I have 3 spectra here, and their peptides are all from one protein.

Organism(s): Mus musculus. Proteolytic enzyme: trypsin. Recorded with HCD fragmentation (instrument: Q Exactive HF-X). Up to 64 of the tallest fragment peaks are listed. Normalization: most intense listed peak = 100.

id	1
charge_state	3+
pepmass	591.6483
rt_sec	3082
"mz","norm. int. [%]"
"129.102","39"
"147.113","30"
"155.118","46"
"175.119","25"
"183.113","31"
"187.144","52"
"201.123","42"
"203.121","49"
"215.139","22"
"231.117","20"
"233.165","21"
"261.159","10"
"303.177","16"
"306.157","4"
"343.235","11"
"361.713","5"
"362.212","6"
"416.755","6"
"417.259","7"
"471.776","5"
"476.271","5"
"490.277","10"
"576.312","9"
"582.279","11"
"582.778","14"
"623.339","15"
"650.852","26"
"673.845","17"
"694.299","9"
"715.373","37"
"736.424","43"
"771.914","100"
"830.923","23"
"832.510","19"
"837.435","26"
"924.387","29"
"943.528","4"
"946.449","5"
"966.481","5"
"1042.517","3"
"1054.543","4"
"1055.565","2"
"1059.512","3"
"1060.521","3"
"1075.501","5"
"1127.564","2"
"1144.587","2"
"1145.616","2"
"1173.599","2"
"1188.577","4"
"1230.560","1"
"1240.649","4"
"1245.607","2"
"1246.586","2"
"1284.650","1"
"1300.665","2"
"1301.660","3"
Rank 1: VMLETQELLRQEQR
ID confidence: 99%
Peak labels: 175.119 = y1+, 303.177 = y2+, 471.776 = y7++, 650.852 = y10++, 715.373 = y11++, 771.914 = y12++, 837.435 = y13++, 231.117 = b2+, 203.121 = a2+

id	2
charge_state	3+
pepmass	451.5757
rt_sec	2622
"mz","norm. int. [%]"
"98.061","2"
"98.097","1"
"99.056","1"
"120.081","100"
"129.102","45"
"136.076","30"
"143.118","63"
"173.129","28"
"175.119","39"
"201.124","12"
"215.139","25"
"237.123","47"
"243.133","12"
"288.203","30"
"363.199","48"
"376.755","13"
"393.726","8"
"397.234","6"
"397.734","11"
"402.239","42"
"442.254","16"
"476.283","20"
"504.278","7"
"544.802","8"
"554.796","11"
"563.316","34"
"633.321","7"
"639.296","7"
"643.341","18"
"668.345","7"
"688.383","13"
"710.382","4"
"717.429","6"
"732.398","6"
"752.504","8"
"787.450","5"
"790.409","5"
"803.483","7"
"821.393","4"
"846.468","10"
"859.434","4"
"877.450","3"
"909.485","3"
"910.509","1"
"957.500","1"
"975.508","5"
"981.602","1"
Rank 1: KGTEGLGFSITSR
ID confidence: 99%
Peak labels: 175.119 = y1+, 363.199 = y3+, 476.283 = y4+, 563.316 = y5+, 710.382 = y6+, 237.123 = b5++, 643.341 = b7+, 790.409 = b8+, 877.450 = b9+, 859.434 = b9-H2O+, 173.129 = int SI-CO, 201.124 = int SI, 215.139 = int IT, 120.081 = immonium F

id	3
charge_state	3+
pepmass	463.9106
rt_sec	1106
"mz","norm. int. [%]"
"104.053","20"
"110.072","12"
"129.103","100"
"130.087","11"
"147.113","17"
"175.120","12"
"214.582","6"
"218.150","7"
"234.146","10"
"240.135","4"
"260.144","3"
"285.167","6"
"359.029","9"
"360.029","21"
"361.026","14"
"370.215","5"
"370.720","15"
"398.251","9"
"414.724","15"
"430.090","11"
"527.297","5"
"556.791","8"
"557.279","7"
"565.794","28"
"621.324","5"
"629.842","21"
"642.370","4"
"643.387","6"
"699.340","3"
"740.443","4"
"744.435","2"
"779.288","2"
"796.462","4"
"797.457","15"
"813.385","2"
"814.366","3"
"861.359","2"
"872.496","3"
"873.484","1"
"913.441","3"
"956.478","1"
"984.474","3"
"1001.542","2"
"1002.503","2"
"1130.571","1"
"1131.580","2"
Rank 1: MKEEQERIQAK
ID confidence: 99%
Peak labels: 147.113 = y1+, 218.150 = y2+, 744.435 = y6+, 872.496 = y7+, 1001.542 = y8+, 565.794 = y9++, 629.842 = y10++, 260.144 = b2+, 129.103 = y1-H2O+, 130.087 = y1-NH3+, 556.791 = y9-H2O++, 557.279 = y9-NH3++, 621.324 = y10-NH3++, 398.251 = int RIQ, 527.297 = int QERI, 104.053 = immonium M

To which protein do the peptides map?
Partitioning defective 3 homolog (Pard3, Q99NH2).

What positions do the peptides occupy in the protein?
KGTEGLGFSITSR (466-478), MKEEQERIQAK (1052-1062), VMLETQELLRQEQR (1273-1286).

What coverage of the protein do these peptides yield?
Out of 1333 residues, 38; that is 3%.